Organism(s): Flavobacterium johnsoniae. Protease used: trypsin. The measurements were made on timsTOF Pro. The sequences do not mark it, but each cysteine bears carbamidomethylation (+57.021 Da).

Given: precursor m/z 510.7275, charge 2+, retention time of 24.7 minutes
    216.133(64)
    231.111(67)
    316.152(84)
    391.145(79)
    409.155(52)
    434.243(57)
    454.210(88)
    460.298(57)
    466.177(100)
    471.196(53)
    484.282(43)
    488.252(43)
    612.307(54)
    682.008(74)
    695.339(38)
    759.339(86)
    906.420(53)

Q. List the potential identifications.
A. NFM(ox)GYSASK
ID confidence: secure, 99%

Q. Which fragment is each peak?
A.
y6: 612.307
y7: 759.339
y8: 906.420
b3: 409.155
b4: 466.177
y2-H2O: 216.133
y7-CH4SO: 695.339
b3-H2O: 391.145

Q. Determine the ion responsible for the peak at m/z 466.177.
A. Peak m/z 466.177 -> b4: the first 4 residues (NFMG), charge 1+.

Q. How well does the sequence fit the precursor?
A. That is an error of +2.2 ppm, since the calculated m/z is 510.7264.

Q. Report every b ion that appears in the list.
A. b3 and b4.